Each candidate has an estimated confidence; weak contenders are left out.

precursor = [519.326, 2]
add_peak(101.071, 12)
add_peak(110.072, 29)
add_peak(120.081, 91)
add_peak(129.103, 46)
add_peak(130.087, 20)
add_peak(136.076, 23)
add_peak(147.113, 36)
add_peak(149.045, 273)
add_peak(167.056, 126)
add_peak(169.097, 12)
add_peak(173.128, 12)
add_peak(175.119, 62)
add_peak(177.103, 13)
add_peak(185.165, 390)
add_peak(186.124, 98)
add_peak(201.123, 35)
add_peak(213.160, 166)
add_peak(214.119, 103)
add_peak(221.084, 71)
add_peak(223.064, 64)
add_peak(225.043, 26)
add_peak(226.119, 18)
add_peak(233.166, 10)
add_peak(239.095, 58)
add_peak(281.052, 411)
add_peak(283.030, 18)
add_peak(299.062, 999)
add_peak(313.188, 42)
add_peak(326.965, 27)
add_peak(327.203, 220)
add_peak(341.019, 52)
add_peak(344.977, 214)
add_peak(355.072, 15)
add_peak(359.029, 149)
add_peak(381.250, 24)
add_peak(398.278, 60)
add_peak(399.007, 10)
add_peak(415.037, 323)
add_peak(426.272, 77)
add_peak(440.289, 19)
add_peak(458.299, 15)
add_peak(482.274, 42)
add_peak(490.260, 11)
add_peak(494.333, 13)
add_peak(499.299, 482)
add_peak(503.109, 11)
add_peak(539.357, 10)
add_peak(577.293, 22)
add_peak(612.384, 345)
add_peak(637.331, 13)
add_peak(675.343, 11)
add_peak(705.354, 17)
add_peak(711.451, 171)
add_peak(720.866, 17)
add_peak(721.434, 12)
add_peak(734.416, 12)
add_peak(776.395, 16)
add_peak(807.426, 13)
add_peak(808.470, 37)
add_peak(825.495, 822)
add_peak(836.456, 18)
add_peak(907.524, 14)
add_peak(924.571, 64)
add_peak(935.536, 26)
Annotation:
m/z 175.119: y1 +R
m/z 499.299: y4 +PQV
m/z 612.384: y5 +L
m/z 711.451: y6 +V
m/z 825.495: y7 +N
m/z 924.571: y8 +V
m/z 213.160: b2 +IV
m/z 327.203: b3 +N
m/z 426.272: b4 +V
m/z 539.357: b5 +L
m/z 482.274: y4-17
m/z 808.470: y7-17
m/z 185.165: a2
m/z 398.278: a4
m/z 186.124: int. VN-28
m/z 214.119: int. VN
m/z 226.119: int. PQ
m/z 313.188: int. VNV
m/z 101.071: immonium Q
Proposed peptides:
- IVNVLPQVR (prob. 99%)
Modified residues: none
Calculated monoisotopic mass: 1036.6393 Da
Explained intensity: 48%
Precursor neutral mass: 1036.637 Da

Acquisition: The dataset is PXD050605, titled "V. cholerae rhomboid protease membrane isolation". Source species: Vibrio cholerae O1 biovar El Tor str. N16961. The sample: strain: N16961; material: membrane fraction; fraction: gel band 10. Protein cleavage by trypsin. The peptides were measured on Orbitrap Fusion Lumos.